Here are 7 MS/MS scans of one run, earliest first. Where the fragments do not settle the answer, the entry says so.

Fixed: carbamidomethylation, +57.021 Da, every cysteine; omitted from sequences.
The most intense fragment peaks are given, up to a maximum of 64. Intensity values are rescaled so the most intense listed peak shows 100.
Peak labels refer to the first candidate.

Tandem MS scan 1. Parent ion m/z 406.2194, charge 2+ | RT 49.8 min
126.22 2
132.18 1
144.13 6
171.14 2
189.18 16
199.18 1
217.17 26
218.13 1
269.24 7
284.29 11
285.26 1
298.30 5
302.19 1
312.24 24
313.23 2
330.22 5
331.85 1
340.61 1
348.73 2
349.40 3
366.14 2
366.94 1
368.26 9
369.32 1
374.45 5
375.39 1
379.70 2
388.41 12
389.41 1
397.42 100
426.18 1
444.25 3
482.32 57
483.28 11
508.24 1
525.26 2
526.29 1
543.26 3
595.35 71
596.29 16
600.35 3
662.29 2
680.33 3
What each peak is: 132.18 = y1 +L | 269.24 = y2 +H | 368.26 = y3 +V | 482.32 = y4 +N | 595.35 = y5 +I | 298.30 = y5++ | 348.73 = y6++ +T | 217.17 = b2 +DT | 330.22 = b3 +I | 444.25 = b4 +N | 543.26 = b5 +V | 680.33 = b6 +H | 312.24 = b3-H2O | 189.18 = a2 | 397.42 = p-H2O++ | 369.32 = y3 M+1 | 483.28 = y4 M+1 | 596.29 = y5 M+1
Candidate: DTINVHL
Assignment confidence: 99%
Next best: none close
Matched intensity: 84%; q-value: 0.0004; From protein: Lysosomal alpha-glucosidase (GAA, P10253)

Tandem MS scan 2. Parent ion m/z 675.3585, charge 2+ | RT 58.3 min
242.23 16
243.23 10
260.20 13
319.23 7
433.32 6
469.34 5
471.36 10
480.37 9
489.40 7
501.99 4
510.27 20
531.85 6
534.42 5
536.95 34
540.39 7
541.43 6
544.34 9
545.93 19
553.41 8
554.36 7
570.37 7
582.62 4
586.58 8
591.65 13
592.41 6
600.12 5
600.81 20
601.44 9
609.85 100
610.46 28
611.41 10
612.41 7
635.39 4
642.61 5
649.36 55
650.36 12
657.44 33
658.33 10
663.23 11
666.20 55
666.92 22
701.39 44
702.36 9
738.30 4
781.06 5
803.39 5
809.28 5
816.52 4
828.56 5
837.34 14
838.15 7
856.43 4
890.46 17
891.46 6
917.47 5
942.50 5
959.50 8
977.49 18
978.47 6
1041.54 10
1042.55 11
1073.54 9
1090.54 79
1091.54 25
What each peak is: 260.20 = y2 +QL | 701.39 = y7 | 816.52 = y8 +D | 917.47 = y9 +T | 1073.54 = y10 +R | 433.32 = b3 +YIR | 534.42 = b4 +T | 649.36 = b5 +D | 803.39 = b7 +PG | 890.46 = b8 +S | 977.49 = b9 +S | 1090.54 = b10 +I | 545.93 = b10++ | 609.85 = b11++ +Q | 242.23 = y2-H2O | 959.50 = b9-H2O | 666.20 = p-H2O++ | 650.36 = b5 M+1 | 702.36 = y7 M+1 | 891.46 = b8 M+1 | 978.47 = b9 M+1 | 1091.54 = b10 M+1
Candidate: YIRTDPGSSIQL
Assignment confidence: 99%
Next best: none close
Matched intensity: 55%; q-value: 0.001; From protein: Cubilin (CUBN, O60494)

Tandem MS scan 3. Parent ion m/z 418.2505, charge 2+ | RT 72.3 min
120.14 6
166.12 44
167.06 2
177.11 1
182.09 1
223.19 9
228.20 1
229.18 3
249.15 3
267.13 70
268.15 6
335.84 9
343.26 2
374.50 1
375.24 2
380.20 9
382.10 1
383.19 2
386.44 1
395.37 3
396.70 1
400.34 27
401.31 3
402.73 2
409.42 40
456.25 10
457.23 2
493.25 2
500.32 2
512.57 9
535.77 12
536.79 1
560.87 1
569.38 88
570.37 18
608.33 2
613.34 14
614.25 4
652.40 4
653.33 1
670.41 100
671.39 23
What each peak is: 166.12 = y1 +F | 267.13 = y2 +T | 380.20 = y3 +I | 608.33 = y5 +DL | 343.26 = b3 +KVD | 456.25 = b4 +L | 569.38 = b5 +I | 670.41 = b6 +T | 335.84 = b6++ | 249.15 = y2-H2O | 652.40 = b6-H2O | 409.42 = p-H2O++ | 120.14 = imm. F | 457.23 = b4 M+1 | 570.37 = b5 M+1 | 671.39 = b6 M+1
Candidate: KVDLITF
Assignment confidence: 99%
Next best: none close
Matched intensity: 79%; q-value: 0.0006; From protein: Biotinidase (BTD, P43251)

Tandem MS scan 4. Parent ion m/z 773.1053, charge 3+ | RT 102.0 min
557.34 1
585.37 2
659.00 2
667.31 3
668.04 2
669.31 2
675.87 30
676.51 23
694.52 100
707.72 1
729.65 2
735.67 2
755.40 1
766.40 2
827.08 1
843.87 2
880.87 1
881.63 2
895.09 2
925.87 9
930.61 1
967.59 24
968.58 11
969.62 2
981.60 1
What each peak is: 967.59 = y9 | 675.87 = b12++ | 968.58 = y9 M+1
Candidate: RNLGPLDREAIDPALEGRIVL
Assignment confidence: 60%
Next best: none close

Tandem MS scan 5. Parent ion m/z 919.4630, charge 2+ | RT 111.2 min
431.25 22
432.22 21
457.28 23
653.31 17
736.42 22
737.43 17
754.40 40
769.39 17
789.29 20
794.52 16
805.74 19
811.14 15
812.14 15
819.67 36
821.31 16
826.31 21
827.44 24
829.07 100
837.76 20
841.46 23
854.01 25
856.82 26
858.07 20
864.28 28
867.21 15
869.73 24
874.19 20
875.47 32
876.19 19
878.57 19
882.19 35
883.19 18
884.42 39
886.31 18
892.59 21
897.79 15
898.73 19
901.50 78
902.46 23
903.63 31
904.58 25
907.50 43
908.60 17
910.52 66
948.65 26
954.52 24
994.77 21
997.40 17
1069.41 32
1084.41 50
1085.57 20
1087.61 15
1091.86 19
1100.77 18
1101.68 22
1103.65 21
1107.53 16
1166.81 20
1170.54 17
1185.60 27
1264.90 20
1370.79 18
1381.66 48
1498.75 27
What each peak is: 769.39 = y7 | 884.42 = y8 +D | 997.40 = y9 +L | 1084.41 = y10 +S | 1185.60 = y11 +T | 1381.66 = y13 +PV | 457.28 = b5 | 653.31 = b7 +PV | 754.40 = b8 +T | 841.46 = b9 +S | 954.52 = b10 +L | 1069.41 = b11 +D | 1370.79 = b14 +STL | 1498.75 = b15 +Q | 736.42 = b8-H2O | 910.52 = p-H2O++ | 1085.57 = y10 M+1
Candidate: AGSIQPVTSLDSTLQGTY
Assignment confidence: 90%
Next best: none close
Matched intensity: 31%; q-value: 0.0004; From protein: Cadherin-related family member 2 (CDHR2, Q9BYE9)

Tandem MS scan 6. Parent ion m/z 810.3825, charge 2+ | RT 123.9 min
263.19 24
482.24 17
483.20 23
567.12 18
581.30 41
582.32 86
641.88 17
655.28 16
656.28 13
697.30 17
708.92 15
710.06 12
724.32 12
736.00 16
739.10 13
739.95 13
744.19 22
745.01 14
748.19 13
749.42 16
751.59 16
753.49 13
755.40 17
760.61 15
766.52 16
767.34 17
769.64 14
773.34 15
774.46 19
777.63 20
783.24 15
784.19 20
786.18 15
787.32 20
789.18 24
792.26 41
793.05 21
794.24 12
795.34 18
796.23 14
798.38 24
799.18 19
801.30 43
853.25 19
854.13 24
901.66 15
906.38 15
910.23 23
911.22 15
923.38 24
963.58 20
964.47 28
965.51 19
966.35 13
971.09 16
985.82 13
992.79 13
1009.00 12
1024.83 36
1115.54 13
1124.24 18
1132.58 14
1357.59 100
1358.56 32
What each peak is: 263.19 = y2 +PF | 767.34 = y7 | 923.38 = y8 +R | 641.88 = y11++ +MEV | 697.30 = b6 | 853.25 = b7 +R | 1115.54 = b9 +DM[Oxidation] | 1357.59 = b12 +GGQ | 906.38 = y8-NH3 | 581.30 = b5-NH3 | 801.30 = p-H2O++ | 1358.56 = b12 M+1
Candidate: [Gln->pyro-Glu]-QLIMEVRDM[Oxidation]GGQPF
Assignment confidence: 90%
Next best: none close
Matched intensity: 27%; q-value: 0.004; From protein: Desmocollin-1 (DSC1, Q08554)

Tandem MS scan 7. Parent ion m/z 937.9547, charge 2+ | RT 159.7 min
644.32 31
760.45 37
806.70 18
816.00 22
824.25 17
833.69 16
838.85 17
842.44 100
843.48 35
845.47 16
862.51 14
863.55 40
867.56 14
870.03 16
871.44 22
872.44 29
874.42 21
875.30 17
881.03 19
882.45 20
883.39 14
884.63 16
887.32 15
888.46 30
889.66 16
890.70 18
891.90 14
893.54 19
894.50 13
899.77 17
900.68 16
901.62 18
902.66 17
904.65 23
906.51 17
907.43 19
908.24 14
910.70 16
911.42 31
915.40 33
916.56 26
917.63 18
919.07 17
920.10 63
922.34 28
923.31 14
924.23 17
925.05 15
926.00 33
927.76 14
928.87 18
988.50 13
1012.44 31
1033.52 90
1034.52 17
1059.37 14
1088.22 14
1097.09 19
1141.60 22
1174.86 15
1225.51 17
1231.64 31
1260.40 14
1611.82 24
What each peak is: 644.32 = y5 | 842.44 = y7 +PT | 1012.44 = y9 +GL | 1141.60 = y10 +E | 863.55 = b7 | 1033.52 = b9 +GL | 1231.64 = b11 +PT | 845.47 = b7-H2O | 928.87 = p-H2O++ | 843.48 = y7 M+1 | 1034.52 = b9 M+1
Candidate: LLECFAEGLPTPQVDW
Assignment confidence: 90%
Next best: none close
Matched intensity: 29%; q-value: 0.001; From protein: Neural cell adhesion molecule L1-like protein (CHL1, O00533)

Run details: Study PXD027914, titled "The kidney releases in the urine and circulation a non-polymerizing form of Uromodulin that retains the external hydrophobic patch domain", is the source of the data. Source species: Homo sapiens. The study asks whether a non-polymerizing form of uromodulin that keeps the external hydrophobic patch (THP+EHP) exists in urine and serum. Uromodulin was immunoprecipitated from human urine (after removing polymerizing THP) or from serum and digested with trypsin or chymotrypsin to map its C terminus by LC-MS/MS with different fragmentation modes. Enzyme used for proteolysis: chymotrypsin. Fragmentation was carried out by CID. Low-resolution MS/MS; allow 0.5 m/z on fragment masses.